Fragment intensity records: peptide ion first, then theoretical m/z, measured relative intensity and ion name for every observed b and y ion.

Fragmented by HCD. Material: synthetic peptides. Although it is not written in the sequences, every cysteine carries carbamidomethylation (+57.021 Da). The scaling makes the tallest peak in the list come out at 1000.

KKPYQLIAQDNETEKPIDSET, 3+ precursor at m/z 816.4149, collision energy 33
120.066, 650 (y_1)
129.102, 1000 (b_2++)
249.108, 49 (y_2)
257.197, 298 (b_2)
379.732, 139 (b_6++)
436.274, 77 (b_7++)
471.792, 38 (b_8++)
517.313, 49 (b_4)
535.821, 74 (b_9++)
593.335, 86 (b_10++)
645.372, 178 (b_5)
650.356, 71 (b_11++)
661.304, 302 (y_6)
714.878, 126 (b_12++)
758.456, 238 (b_6)
765.402, 51 (b_13++)
789.399, 180 (y_7)
829.923, 43 (b_14++)
871.540, 265 (b_7)
918.441, 67 (y_8)
942.577, 118 (b_8)
1019.489, 154 (y_9)
1070.636, 51 (b_9)
1148.532, 51 (y_10)

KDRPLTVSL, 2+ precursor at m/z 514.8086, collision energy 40
132.102, 609 (y_1)
219.134, 1000 (y_2)
244.129, 36 (b_2)
305.687, 70 (b_5++)
318.202, 8 (y_3)
356.211, 204 (b_6++)
393.248, 17 (y_7++)
400.230, 288 (b_3)
405.745, 59 (b_7++)
449.261, 49 (b_8++)
497.283, 22 (b_4)
610.367, 161 (b_5)
711.415, 258 (b_6)
785.488, 49 (y_7)
810.483, 253 (b_7)
897.515, 75 (b_8)
900.515, 100 (y_8)

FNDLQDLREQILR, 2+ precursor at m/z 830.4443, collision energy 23
175.119, 226 (y_1)
262.119, 16 (b_2)
288.203, 19 (y_2)
377.146, 73 (b_3)
464.290, 584 (y_7++)
490.230, 35 (b_4)
521.804, 28 (y_8++)
529.346, 99 (y_4)
618.288, 22 (b_5)
642.375, 1000 (y_10++)
686.846, 23 (b_11++)
699.889, 110 (y_11++)
733.315, 162 (b_6)
927.573, 177 (y_7)
1131.543, 39 (b_9)
1485.770, 89 (b_12)

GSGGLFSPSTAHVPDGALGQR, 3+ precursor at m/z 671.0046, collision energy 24
145.061, 32 (b_2)
175.119, 8 (y_1)
202.082, 12 (b_3)
259.104, 93 (b_4)
360.199, 11 (y_3)
372.188, 171 (b_5)
407.214, 42 (y_8++)
456.749, 6 (y_9++)
473.283, 6 (y_4)
519.256, 63 (b_6)
525.278, 17 (y_10++)
544.320, 3 (y_5)
550.262, 18 (b_12++)
560.797, 13 (y_11++)
599.796, 25 (b_13++)
601.342, 57 (y_6)
606.288, 41 (b_7)
611.320, 14 (y_12++)
654.836, 26 (y_13++)
703.363, 560 (y_14++)
716.369, 9 (y_7)
746.879, 708 (y_15++)
813.421, 313 (y_8)
820.413, 1000 (y_16++)
876.955, 92 (y_17++)
905.466, 55 (y_18++)
912.490, 34 (y_9)
933.977, 78 (y_19++)
1049.549, 22 (y_10)
1099.517, 4 (b_12)
1120.586, 8 (y_11)
1198.585, 11 (b_13)
1221.633, 3 (y_12)
1405.718, 3 (y_14)

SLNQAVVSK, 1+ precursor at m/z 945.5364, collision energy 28
201.123, 59 (b_2)
234.145, 112 (y_2)
315.166, 107 (b_3)
333.213, 330 (y_3)
432.282, 446 (y_4)
443.225, 282 (b_4)
503.319, 304 (y_5)
514.262, 1000 (b_5)
613.330, 906 (b_6)
631.377, 175 (y_6)
712.399, 347 (b_7)
745.420, 235 (y_7)
799.431, 149 (b_8)

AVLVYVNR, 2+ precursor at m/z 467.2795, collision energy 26
171.113, 479 (b_2)
175.119, 138 (y_1)
276.150, 46 (y_4++)
284.197, 366 (b_3)
289.162, 25 (y_2)
325.685, 61 (y_5++)
382.227, 86 (y_6++)
383.265, 67 (b_4)
388.230, 153 (y_3)
551.294, 1000 (y_4)
650.362, 817 (y_5)
763.446, 665 (y_6)

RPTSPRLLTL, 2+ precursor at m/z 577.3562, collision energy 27
132.102, 99 (y_1)
233.150, 284 (y_2)
348.201, 131 (b_6++)
404.743, 78 (b_7++)
461.285, 129 (b_8++)
499.306, 176 (y_9++)
511.809, 255 (b_9++)
799.504, 100 (y_7)
900.551, 75 (y_8)
997.604, 1000 (y_9)